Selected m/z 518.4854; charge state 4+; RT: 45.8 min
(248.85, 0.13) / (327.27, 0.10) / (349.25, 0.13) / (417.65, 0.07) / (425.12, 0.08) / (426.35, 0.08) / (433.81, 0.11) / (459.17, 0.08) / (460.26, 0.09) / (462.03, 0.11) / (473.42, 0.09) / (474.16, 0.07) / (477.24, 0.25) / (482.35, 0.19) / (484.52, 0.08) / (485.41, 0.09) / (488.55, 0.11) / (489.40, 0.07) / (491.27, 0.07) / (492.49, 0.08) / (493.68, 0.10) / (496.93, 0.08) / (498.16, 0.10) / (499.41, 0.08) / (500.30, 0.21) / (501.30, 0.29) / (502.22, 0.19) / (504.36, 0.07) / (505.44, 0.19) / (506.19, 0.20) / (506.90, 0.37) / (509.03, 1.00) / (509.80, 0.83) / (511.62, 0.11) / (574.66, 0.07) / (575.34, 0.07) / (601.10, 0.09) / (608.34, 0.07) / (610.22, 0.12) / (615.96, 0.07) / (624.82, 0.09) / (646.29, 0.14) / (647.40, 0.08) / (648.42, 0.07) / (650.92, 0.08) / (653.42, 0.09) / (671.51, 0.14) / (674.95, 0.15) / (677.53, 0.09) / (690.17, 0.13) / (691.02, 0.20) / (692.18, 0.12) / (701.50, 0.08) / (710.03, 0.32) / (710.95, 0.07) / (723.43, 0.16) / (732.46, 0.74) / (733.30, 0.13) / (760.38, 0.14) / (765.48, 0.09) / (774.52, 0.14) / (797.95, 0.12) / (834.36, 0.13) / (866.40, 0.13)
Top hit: C(pam)HIVEGIDHGSEDMQTTK
ID confidence: 70%
Neutral mass: 2069.912 Da
Labelled peaks:
(248.85, 0.13) unassigned / (327.27, 0.10) b5²⁺ / (349.25, 0.13) y3 / (417.65, 0.07) unassigned / (425.12, 0.08) b3 / (426.35, 0.08) unassigned / (433.81, 0.11) unassigned / (459.17, 0.08) y4-H2O / (460.26, 0.09) y4-NH3 / (462.03, 0.11) unassigned / (473.42, 0.09) unassigned / (474.16, 0.07) unassigned / (477.24, 0.25) y4 / (482.35, 0.19) unassigned / (484.52, 0.08) unassigned / (485.41, 0.09) unassigned / (488.55, 0.11) unassigned / (489.40, 0.07) unassigned / (491.27, 0.07) unassigned / (492.49, 0.08) unassigned / (493.68, 0.10) unassigned / (496.93, 0.08) unassigned / (498.16, 0.10) unassigned / (499.41, 0.08) unassigned / (500.30, 0.21) unassigned / (501.30, 0.29) unassigned / (502.22, 0.19) unassigned / (504.36, 0.07) unassigned / (505.44, 0.19) unassigned / (506.19, 0.20) b4-H2O / (506.90, 0.37) unassigned / (509.03, 1.00) unassigned / (509.80, 0.83) unassigned / (511.62, 0.11) unassigned / (574.66, 0.07) unassigned / (575.34, 0.07) unassigned / (601.10, 0.09) unassigned / (608.34, 0.07) y5 / (610.22, 0.12) b11²⁺ / (615.96, 0.07) y11-H2O²⁺ / (624.82, 0.09) y11²⁺ / (646.29, 0.14) unassigned / (647.40, 0.08) unassigned / (648.42, 0.07) unassigned / (650.92, 0.08) unassigned / (653.42, 0.09) b5 / (671.51, 0.14) unassigned / (674.95, 0.15) b12²⁺ / (677.53, 0.09) unassigned / (690.17, 0.13) unassigned / (691.02, 0.20) unassigned / (692.18, 0.12) unassigned / (701.50, 0.08) unassigned / (710.03, 0.32) y13²⁺ / (710.95, 0.07) unassigned / (723.43, 0.16) y6 / (732.46, 0.74) b13²⁺ / (733.30, 0.13) unassigned / (760.38, 0.14) unassigned / (765.48, 0.09) unassigned / (774.52, 0.14) y14²⁺ / (797.95, 0.12) b14²⁺ / (834.36, 0.13) y7-H2O / (866.40, 0.13) unassigned

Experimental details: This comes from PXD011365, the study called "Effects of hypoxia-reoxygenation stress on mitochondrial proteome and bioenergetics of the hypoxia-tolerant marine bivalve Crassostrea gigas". The sample comes from Magallana gigas. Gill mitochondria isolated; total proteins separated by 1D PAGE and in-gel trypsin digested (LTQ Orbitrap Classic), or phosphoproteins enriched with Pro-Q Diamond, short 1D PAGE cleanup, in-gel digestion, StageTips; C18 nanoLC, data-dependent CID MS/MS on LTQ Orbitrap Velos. Sample conditions: material: gill mitochondria; extract: phosphoprotein-enriched mitochondrial proteins. Proteins were proteolysed with trypsin. Tandem mass spectra were obtained by CID. Fragment masses are of low resolution, good to about 0.5 m/z.